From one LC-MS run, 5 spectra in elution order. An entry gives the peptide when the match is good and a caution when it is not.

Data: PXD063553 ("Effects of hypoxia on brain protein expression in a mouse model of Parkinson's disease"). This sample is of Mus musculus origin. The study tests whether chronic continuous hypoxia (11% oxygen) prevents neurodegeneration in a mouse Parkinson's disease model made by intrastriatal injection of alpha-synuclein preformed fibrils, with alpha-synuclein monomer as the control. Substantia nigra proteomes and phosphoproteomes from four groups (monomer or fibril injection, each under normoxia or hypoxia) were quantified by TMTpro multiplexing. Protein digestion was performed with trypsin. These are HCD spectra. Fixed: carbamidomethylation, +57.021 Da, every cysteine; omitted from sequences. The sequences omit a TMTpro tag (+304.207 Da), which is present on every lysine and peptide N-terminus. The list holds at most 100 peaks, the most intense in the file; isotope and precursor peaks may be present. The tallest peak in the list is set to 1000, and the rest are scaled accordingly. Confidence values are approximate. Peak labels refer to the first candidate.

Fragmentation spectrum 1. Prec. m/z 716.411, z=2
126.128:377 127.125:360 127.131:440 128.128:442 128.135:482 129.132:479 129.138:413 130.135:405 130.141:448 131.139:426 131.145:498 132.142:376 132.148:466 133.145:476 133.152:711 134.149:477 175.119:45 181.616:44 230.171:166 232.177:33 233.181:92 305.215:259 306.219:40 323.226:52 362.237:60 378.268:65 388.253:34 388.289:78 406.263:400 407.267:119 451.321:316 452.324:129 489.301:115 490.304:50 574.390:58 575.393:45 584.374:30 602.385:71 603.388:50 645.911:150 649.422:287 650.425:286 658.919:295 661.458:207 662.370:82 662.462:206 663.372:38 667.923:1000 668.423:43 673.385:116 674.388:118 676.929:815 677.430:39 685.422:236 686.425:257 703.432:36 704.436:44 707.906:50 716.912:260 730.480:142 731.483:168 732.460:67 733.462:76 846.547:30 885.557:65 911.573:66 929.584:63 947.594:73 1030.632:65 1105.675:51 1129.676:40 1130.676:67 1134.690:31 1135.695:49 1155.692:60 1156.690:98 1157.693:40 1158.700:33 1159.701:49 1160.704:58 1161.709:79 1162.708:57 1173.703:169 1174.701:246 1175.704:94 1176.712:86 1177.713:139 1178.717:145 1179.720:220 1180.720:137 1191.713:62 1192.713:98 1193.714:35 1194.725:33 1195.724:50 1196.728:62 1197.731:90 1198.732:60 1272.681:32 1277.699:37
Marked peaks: 451.321 y(1) +K, 661.458 y(3) +PL, 406.263 b(1) +T, 730.480 y(4)-H3PO4, 489.301 b(2)-H2O, 673.385 b(4)-H3PO4, 378.268 a(1), 305.215 intact tag, 126.128 reporter ion, 127.125 reporter ion, 127.131 reporter ion, 128.128 reporter ion, 128.135 reporter ion, 129.132 reporter ion, 129.138 reporter ion, 130.135 reporter ion, 130.141 reporter ion, 131.139 reporter ion, 131.145 reporter ion, 132.142 reporter ion, 132.148 reporter ion, 133.145 reporter ion, 133.152 reporter ion, 134.149 reporter ion, 306.219 intact tag M+1, 407.267 b(1) M+1, 452.324 y(1) M+1, 490.304 b(2)-H2O M+1
Call: TTPS(+79.97)PLK
Match confidence: 0.50
Could also be: GLES(+79.97)PLK [0.25]; PSIT(+79.97)PTK [0.10]

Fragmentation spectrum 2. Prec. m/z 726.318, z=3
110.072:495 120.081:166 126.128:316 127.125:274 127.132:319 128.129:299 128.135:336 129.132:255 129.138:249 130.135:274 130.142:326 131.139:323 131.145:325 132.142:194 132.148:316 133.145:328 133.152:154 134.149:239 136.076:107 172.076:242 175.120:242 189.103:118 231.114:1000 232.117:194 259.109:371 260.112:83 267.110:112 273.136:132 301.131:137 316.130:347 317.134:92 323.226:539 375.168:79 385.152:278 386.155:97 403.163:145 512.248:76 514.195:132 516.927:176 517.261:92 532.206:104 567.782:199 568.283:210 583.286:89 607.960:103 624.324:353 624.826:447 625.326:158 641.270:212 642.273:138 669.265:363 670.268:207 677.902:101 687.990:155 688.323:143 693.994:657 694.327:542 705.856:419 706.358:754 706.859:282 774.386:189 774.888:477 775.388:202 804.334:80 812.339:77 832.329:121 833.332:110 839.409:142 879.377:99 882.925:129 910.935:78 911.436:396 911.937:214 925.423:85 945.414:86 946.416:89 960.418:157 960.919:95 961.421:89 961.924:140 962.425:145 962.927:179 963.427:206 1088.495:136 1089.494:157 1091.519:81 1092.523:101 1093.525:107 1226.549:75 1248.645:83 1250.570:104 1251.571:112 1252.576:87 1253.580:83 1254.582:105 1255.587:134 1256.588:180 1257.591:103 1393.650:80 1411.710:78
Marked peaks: no assignments
Call: no peptide assigned

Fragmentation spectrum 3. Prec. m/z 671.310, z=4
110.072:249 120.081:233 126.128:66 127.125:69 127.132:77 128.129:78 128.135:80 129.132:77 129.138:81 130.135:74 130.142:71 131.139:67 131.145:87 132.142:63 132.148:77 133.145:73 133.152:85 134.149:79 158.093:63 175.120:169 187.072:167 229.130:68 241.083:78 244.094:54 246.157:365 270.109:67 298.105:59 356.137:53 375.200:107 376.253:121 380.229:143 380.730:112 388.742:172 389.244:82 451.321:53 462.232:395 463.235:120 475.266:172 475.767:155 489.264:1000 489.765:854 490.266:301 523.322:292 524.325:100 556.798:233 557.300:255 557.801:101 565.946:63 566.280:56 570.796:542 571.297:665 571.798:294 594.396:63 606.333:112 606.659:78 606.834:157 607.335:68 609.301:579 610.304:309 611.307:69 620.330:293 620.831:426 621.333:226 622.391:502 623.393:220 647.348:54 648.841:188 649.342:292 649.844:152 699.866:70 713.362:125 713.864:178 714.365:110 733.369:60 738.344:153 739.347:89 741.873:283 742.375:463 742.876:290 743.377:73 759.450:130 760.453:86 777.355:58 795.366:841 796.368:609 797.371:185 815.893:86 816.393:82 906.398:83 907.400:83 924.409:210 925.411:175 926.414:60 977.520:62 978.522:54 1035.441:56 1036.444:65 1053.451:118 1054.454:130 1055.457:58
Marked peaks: no assignments
Call: not identified

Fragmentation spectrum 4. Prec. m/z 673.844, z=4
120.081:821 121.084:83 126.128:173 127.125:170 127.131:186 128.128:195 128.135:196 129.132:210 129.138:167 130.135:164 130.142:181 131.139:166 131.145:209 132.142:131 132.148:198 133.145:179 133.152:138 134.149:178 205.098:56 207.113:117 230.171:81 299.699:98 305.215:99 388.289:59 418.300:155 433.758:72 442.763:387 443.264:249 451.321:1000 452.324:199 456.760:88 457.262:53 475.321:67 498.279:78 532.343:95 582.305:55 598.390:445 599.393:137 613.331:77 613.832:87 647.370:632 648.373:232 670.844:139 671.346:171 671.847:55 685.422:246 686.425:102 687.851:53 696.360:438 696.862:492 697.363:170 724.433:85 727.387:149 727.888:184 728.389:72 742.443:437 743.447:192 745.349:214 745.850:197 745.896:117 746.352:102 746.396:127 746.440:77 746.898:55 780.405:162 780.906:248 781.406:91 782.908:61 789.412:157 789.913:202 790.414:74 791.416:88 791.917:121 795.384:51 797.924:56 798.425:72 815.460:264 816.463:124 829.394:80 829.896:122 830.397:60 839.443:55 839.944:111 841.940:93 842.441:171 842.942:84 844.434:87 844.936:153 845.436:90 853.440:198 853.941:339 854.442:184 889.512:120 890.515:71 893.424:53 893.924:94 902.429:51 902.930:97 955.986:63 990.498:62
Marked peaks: no assignments
Call: unassigned

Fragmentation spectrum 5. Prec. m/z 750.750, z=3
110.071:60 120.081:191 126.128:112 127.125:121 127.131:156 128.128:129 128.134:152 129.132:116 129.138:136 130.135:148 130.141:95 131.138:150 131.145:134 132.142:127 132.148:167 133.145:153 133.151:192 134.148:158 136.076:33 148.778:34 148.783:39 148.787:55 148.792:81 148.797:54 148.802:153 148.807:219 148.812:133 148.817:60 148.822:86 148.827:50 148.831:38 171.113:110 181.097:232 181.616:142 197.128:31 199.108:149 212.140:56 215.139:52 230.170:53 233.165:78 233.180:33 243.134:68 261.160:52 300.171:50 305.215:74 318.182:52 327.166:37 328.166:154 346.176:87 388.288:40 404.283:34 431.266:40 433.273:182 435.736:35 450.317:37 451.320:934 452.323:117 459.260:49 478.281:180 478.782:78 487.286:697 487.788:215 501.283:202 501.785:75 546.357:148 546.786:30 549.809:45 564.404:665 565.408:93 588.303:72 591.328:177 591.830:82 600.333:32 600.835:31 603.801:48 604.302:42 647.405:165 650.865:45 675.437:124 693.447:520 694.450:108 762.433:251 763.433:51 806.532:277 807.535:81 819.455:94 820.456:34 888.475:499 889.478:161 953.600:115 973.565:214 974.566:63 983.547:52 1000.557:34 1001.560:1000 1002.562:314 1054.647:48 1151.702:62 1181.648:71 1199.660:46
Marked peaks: no assignments
Call: not identified